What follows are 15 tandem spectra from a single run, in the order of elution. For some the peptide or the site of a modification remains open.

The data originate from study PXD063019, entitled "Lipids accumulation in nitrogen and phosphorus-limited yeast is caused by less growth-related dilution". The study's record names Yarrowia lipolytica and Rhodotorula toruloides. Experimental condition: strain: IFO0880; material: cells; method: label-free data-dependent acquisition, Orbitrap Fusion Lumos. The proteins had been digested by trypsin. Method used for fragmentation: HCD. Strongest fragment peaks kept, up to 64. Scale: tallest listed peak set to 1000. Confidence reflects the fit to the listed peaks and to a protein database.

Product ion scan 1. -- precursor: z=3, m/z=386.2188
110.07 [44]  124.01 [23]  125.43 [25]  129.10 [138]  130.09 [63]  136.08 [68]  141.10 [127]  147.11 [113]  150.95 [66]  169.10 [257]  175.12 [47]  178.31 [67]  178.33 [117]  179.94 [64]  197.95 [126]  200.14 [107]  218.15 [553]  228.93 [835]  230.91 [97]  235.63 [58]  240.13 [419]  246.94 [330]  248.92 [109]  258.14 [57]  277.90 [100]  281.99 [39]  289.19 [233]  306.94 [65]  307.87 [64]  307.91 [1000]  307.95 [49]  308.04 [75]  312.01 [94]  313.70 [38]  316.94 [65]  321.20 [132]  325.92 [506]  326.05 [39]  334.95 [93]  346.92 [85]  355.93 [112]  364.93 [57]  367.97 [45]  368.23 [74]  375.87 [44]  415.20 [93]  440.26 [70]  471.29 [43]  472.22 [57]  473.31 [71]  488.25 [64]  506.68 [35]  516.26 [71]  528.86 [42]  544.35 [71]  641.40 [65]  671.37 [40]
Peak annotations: 129.10: y1-H2O, 130.09: y1-NH3, 147.11: y1, 200.14: y2-H2O, 218.15: y2, 289.19: y3, 321.20: y7 2+, 415.20: b5, 473.31: y5, 488.25: a6, 516.26: b6, 544.35: y6, 641.40: y7
Call: RGGSGTPAAIAAK (confidence 95%)
Mods: none

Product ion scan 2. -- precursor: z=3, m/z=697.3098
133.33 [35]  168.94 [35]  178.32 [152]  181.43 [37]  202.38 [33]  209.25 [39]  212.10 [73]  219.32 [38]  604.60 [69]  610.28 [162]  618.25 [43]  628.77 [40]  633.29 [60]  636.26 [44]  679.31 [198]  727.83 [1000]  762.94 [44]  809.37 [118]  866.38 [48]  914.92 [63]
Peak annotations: 212.10: int(PN), 610.28: y18 3+, 618.25: b6-H2O, 636.26: b6, 679.31: y14 2+, 727.83: y15 2+, 809.37: y16 2+, 866.38: y17 2+, 914.92: y18 2+
Call: SSSPNYPPSSNGDHASAATSR (confidence 90%)
Mods: none

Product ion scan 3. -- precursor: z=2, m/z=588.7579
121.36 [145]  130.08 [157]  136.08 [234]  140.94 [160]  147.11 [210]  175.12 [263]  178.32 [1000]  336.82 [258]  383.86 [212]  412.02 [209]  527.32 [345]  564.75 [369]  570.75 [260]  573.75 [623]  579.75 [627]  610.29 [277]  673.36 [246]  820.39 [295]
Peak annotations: -
Call: no reliable match

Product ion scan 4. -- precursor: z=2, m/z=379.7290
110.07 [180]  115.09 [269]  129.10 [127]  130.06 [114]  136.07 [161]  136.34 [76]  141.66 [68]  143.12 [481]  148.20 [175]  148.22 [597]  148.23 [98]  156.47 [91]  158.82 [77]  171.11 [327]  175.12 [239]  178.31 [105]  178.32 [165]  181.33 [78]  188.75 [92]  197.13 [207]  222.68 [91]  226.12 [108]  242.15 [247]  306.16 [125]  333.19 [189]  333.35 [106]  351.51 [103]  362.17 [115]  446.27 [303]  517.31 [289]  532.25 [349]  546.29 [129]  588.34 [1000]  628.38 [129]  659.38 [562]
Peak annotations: 143.12: a2, 171.11: b2, 175.12: y1, 242.15: b3, 333.19: y3, 446.27: y4, 517.31: y5, 588.34: y6, 659.38: y7
Call: VAAALTGR (confidence 95%)
Mods: none

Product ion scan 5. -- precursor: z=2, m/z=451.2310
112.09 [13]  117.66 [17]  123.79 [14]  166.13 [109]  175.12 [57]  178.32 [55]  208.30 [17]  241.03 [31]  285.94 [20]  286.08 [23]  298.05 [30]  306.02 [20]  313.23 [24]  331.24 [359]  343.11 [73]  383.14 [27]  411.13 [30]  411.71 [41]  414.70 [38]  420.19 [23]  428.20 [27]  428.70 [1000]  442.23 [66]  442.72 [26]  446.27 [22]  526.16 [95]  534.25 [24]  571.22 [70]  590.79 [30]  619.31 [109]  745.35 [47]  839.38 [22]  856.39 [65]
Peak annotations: -
Call: unknown

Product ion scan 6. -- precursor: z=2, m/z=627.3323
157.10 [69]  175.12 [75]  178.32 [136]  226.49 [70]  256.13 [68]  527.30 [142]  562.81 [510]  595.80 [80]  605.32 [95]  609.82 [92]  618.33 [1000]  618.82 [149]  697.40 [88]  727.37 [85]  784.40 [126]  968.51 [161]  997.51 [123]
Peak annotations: 175.12: y1, 527.30: y5, 562.81: y11 2+, 618.33: precursor-H2O 2+, 618.82: precursor-NH3 2+, 697.40: y7, 727.37: b7, 784.40: b8, 968.51: y10
Call: EREAAGLGPPTR (confidence 95%)
Mods: none

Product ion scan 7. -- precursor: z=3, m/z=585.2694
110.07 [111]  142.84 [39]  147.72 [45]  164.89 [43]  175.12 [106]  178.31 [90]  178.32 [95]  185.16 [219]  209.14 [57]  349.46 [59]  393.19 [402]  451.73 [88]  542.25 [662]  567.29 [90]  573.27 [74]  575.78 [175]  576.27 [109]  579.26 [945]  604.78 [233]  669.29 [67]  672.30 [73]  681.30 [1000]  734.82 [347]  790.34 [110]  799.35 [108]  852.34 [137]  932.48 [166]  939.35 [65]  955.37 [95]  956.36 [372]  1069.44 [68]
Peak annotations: 175.12: y1, 393.19: y3, 451.73: b7 2+, 542.25: y14 3+, 573.27: b10 2+, 579.26: precursor-H2O 3+, 604.78: y11 2+, 669.29: y12 2+, 672.30: b12-H2O 2+, 681.30: b12 2+, 734.82: y13 2+, 790.34: b14 2+, 852.34: y8
Call: ERMESLRGGETDMSR (confidence 90%)
Mods: none

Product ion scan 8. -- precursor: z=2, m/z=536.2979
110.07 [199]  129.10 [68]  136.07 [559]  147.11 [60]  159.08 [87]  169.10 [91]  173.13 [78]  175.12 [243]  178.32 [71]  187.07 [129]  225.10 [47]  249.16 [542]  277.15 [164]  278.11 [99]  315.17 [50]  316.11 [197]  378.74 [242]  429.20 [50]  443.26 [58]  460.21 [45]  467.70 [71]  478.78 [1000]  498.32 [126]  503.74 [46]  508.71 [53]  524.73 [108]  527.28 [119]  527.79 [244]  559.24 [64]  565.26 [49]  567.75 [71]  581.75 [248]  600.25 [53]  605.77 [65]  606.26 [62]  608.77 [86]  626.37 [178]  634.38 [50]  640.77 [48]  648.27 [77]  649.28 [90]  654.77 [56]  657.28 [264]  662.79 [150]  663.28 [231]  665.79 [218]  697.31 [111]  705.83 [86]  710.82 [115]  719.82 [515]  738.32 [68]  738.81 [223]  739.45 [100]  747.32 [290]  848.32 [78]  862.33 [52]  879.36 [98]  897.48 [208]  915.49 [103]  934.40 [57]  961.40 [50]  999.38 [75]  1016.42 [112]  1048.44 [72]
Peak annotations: 159.08: a2, 175.12: y1, 187.07: b2, 316.11: b3, 378.74: y6 2+, 429.20: b4, 443.26: y7 2+, 478.78: y8 2+, 498.32: y4-NH3, 527.79: precursor-NH3 2+, 626.37: y5-NH3, 739.45: y6-NH3, 897.48: b8
Call: DAEIQAIRR (confidence 80%)

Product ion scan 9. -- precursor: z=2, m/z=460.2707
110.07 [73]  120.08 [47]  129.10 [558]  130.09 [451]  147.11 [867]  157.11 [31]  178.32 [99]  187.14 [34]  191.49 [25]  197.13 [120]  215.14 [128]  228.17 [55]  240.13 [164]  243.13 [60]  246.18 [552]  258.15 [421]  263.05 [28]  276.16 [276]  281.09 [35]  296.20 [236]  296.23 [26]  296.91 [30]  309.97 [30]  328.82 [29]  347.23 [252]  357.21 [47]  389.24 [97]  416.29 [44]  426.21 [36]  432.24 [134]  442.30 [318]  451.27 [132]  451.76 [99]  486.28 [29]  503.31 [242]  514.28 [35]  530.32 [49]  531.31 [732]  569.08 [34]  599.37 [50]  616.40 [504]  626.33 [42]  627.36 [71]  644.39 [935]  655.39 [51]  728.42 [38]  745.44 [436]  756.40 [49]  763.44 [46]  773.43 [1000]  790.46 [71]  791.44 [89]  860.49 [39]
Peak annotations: 120.08: imm(F), 129.10: y1-H2O, 130.09: y1-NH3, 147.11: y1, 215.14: int(LE-CO), 243.13: int(LE), 258.15: y2-H2O, 276.16: y2, 389.24: y3, 432.24: b4, 451.27: precursor-H2O 2+, 451.76: precursor-NH3 2+, 503.31: a5, 514.28: b5-NH3, 531.31: b5, 616.40: a6, 627.36: b6-NH3, 644.39: b6, 745.44: a7, 756.40: b7-NH3, 763.44: y7, 773.43: b7
Call: RFAGVLEK (confidence 85%)
Mods: none

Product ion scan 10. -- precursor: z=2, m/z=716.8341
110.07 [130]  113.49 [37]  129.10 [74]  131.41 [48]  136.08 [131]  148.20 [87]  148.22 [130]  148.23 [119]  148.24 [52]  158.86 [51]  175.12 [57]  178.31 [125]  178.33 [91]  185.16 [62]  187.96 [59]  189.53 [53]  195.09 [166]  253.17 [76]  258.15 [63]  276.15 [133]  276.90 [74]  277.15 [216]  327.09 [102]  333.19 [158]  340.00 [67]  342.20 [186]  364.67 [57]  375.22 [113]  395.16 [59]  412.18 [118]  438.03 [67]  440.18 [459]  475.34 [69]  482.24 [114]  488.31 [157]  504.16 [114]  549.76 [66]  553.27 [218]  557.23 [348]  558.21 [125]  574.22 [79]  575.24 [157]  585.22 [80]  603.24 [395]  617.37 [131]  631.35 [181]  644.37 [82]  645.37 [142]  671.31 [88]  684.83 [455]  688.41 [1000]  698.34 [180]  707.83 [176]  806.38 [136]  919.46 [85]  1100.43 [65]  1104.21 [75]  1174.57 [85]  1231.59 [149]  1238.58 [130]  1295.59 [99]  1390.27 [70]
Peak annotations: 110.07: imm(H), 175.12: y1, 195.09: b2, 333.19: y3, 684.83: precursor-CH4SO 2+, 707.83: precursor-H2O 2+, 806.38: y7, 919.46: y8, 1231.59: y12-CH4SO, 1238.58: y11, 1295.59: y12
Call: HGM[+15.9949]TALWATDGTR (confidence 85%)
Mods: oxidation on M3

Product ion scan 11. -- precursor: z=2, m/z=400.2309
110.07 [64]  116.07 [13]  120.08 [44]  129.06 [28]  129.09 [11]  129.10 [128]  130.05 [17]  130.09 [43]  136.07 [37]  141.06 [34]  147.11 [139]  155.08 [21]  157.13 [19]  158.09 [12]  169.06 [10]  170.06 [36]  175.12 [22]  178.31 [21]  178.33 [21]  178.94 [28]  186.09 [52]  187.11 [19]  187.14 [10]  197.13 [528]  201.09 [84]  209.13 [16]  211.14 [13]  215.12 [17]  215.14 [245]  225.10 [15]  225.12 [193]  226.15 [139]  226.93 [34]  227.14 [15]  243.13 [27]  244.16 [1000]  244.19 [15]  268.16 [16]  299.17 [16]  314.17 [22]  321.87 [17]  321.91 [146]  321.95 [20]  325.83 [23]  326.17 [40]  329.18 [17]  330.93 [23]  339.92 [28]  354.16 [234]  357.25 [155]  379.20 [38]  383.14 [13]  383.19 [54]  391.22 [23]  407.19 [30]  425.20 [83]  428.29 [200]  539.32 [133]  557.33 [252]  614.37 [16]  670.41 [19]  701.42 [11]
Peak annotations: 129.10: y1-H2O, 130.09: y1-NH3, 147.11: y1, 201.09: int(EA), 211.14: int(LP), 215.14: a2, 225.12: b2-H2O, 226.15: y2-H2O, 227.14: y2-NH3, 243.13: b2, 244.16: y2, 314.17: int(LEA), 354.16: b3-H2O, 357.25: y3, 425.20: b4-H2O, 428.29: y4, 539.32: y5-H2O, 557.33: y5, 670.41: y6
Call: ELEALPK (confidence 98%)
Mods: none

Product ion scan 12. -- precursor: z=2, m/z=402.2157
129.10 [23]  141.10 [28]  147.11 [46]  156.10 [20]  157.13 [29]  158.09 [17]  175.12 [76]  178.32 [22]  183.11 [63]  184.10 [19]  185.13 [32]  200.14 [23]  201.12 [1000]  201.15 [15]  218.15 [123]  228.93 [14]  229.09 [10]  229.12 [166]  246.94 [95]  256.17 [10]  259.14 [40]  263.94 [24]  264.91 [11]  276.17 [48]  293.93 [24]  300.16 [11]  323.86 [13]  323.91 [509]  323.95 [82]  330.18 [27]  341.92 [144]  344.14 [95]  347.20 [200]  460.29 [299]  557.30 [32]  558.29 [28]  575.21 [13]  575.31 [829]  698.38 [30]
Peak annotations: 157.13: int(LA-CO), 158.09: y1-NH3, 175.12: y1, 185.13: int(LA), 201.12: a2, 229.12: b2, 259.14: y2-NH3, 276.17: y2, 300.16: int(DLA), 330.18: y3-NH3, 344.14: b3, 347.20: y3, 460.29: y4, 557.30: y5-H2O, 558.29: y5-NH3, 575.31: y5
Call: DLDLATR (confidence 85%)
Mods: none

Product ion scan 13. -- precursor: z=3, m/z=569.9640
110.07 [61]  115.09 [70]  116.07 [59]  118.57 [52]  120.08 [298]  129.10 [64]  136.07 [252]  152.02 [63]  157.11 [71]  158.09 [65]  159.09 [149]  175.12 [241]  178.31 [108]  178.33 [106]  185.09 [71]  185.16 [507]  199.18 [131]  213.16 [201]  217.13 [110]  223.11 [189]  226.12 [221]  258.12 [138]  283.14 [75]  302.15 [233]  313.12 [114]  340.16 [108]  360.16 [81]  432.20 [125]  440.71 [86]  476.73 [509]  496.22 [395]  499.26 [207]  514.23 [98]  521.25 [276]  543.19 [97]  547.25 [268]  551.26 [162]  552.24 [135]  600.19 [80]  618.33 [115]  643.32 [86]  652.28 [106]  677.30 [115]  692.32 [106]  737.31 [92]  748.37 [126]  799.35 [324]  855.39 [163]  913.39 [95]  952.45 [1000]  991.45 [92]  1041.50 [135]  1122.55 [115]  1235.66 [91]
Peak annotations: 110.07: imm(H), 129.10: y1-H2O, 185.16: a2, 213.16: b2, 360.16: int(VEM), 476.73: y8 2+, 618.33: y11 2+, 643.32: y5, 748.37: y13 2+, 855.39: y7, 952.45: y8, 1122.55: y10, 1235.66: y11
Call: IVEMLGLPPDHMLDK (confidence 90%)
Mods: none

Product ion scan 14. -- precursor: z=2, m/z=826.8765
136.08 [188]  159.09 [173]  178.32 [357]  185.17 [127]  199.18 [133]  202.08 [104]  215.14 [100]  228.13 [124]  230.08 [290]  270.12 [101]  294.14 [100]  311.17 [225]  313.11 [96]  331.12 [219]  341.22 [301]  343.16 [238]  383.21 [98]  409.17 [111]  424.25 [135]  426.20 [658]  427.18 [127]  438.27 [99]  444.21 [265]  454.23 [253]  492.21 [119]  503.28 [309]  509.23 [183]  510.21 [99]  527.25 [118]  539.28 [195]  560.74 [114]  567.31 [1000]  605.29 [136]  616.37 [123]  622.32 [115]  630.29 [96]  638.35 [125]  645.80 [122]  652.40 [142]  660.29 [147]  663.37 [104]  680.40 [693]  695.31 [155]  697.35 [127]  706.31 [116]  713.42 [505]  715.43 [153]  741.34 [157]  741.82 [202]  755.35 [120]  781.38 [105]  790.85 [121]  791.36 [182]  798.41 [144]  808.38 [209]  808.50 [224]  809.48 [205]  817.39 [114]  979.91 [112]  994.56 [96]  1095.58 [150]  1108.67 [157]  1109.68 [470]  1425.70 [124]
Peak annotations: -
Call: no confident match

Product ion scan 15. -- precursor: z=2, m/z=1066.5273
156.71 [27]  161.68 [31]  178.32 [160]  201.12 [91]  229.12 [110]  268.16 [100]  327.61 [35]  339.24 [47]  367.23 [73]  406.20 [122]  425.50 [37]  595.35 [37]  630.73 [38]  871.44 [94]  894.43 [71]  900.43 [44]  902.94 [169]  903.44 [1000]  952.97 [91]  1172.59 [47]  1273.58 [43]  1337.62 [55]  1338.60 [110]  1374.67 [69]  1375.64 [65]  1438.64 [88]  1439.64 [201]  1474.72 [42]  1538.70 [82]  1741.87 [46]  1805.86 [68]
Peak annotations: 201.12: a2, 229.12: b2, 268.16: int(PGL), 367.23: int(VPGL), 406.20: y4, 595.35: b6, 894.43: y18-NH3 2+, 902.94: y18 2+, 1337.62: y13, 1438.64: y14
Call: EVVPGLVTGGM[+15.9949]ELAELDGSSR (confidence 90%)
Mods: oxidation on M11